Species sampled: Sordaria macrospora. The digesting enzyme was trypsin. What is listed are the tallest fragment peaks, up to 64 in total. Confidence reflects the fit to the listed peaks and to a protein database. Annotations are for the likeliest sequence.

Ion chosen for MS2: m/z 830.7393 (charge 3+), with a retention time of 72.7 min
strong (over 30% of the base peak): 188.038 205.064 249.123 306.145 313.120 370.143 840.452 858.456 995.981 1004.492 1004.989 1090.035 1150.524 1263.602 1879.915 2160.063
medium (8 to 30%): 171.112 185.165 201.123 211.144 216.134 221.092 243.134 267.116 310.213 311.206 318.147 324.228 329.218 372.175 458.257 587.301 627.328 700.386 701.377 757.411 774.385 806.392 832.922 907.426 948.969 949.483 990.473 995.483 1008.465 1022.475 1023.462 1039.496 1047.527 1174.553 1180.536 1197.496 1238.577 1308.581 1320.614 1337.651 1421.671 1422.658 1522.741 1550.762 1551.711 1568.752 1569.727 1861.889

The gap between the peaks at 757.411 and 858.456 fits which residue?
Gap 101.045: threonine (T), residue mass 101.048.

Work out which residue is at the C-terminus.
F, that is, phenylalanine.

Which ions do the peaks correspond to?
[(216.134, "b2"), (249.123, "y2-64"), (306.145, "y3-64"), (311.206, "b3-18"), (313.120, "y2"), (318.147, "IGM(ox) internal"), (329.218, "b3"), (370.143, "y3"), (372.175, "LEE internal"), (458.257, "b4"), (587.301, "b5"), (700.386, "b6"), (757.411, "b7"), (840.452, "b8-18"), (858.456, "b8"), (995.483, "b18-18(2+)"), (995.981, "b18-17(2+)"), (1004.492, "b18(2+)"), (1008.465, "y18-17(2+)"), (1550.762, "b14"), (1568.752, "y14-64"), (1879.915, "b17"), (2160.063, "b20-18")]

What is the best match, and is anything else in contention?
SKLEELGTPGTWNHITDQIGM(ox)F, probability 99%

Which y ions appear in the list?
y2 and y3.

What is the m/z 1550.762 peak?
The signal at m/z 1550.762 corresponds to b14, namely the first 14 residues (SKLEELGTPGTWNH), charge 1+.

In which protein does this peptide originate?
Aspartate aminotransferase (SMACR_01203, A0A8S8ZXZ0), residues 408 to 429.